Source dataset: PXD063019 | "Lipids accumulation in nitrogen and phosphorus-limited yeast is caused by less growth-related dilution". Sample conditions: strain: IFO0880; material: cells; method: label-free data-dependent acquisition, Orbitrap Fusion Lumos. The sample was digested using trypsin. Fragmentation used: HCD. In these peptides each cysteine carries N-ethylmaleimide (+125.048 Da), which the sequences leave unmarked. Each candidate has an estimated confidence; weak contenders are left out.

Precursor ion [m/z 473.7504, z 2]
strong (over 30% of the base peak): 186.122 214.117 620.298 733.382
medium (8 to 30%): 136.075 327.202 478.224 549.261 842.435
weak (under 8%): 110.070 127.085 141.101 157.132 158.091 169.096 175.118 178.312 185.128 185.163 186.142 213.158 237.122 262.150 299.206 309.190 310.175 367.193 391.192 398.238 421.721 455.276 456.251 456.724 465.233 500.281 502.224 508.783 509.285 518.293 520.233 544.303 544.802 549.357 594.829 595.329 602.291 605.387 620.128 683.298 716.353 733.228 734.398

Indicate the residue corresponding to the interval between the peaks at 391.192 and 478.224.
A residue mass of 87.032, that of serine (S), matches the observed gap of 87.032.

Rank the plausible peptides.
NVLAASESR
Match confidence: 99%
Other contenders: none found

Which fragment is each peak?
175.118: y1
262.150: y2
391.192: y3
478.224: y4
549.261: y5
620.298: y6
733.382: y7
367.193: y7++
214.117: b2
327.202: b3
398.238: b4
158.091: y1-NH3
602.291: y6-H2O
716.353: y7-NH3
309.190: b3-H2O
310.175: b3-NH3
186.122: a2
299.206: a3
465.233: parent-NH3++
157.132: internal LA-CO
185.128: internal LA
185.163: internal VL-CO
213.158: internal VL

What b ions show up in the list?
b2, b3 and b4.

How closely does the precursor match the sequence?
The computed m/z is 473.7513; the error is therefore -1.8 ppm.

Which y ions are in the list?
y1, y2, y3, y4, y5, y6 and y7.